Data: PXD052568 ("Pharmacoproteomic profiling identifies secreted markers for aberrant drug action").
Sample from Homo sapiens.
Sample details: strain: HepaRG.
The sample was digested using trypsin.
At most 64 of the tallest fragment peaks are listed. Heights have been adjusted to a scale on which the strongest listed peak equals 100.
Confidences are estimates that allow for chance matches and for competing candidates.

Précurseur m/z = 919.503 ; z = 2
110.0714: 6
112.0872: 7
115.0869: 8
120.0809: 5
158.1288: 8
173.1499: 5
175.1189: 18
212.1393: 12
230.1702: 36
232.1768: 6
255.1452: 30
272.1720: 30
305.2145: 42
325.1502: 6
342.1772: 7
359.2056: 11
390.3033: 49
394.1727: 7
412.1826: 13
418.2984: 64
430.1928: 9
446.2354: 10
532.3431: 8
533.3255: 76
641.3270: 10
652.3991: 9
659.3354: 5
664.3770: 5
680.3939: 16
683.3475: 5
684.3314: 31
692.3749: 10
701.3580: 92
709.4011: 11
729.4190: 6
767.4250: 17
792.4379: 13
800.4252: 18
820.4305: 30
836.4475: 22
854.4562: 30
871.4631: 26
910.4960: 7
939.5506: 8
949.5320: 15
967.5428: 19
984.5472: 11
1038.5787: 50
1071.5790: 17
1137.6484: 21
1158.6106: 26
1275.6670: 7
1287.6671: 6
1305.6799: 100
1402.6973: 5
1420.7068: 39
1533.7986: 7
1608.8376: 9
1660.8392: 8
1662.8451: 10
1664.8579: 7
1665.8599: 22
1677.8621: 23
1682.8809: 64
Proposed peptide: [TMTpro]-IDFSSIAVPGTSSPR
Probability: 0.99
Other contenders: none
Backbone bonds with an ion: 12 of 14; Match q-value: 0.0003; Source protein: Protein DDI1 homolog 2 (DDI2, Q5TDH0); Protein positions: 94-108; Protein's organism: Homo sapiens; Neutral mass: 1836.991 Da
Annotated peaks:
110.0714: 6 = ?
112.0872: 7 = immonium R-NH3
115.0869: 8 = ?
120.0809: 5 = immonium F
158.1288: 8 = ?
173.1499: 5 = ?
175.1189: 18 = y1
212.1393: 12 = ?
230.1702: 36 = ?
232.1768: 6 = ?
255.1452: 30 = y2-NH3
272.1720: 30 = y2
305.2145: 42 = whole tag
325.1502: 6 = ?
342.1772: 7 = y3-NH3
359.2056: 11 = y3
390.3033: 49 = a1
394.1727: 7 = ?
412.1826: 13 = ?
418.2984: 64 = b1
430.1928: 9 = int. PGTSS
446.2354: 10 = y4
532.3431: 8 = ?
533.3255: 76 = b2
641.3270: 10 = ?
652.3991: 9 = a3
659.3354: 5 = ?
664.3770: 5 = ?
680.3939: 16 = b3
683.3475: 5 = y7-H2O
684.3314: 31 = y7-NH3
692.3749: 10 = ?
701.3580: 92 = y7
709.4011: 11 = ?
729.4190: 6 = ?
767.4250: 17 = b4
792.4379: 13 = ?
800.4252: 18 = y8
820.4305: 30 = ?
836.4475: 22 = b5-H2O
854.4562: 30 = b5
871.4631: 26 = y9
910.4960: 7 = p-H2O²⁺
939.5506: 8 = a6
949.5320: 15 = b6-H2O
967.5428: 19 = b6
984.5472: 11 = y10
1038.5787: 50 = b7
1071.5790: 17 = y11
1137.6484: 21 = b8
1158.6106: 26 = y12
1275.6670: 7 = ?
1287.6671: 6 = y13-H2O
1305.6799: 100 = y13
1402.6973: 5 = y14-H2O
1420.7068: 39 = y14
1533.7986: 7 = ?
1608.8376: 9 = ?
1660.8392: 8 = ?
1662.8451: 10 = ?
1664.8579: 7 = ?
1665.8599: 22 = ?
1677.8621: 23 = ?
1682.8809: 64 = ?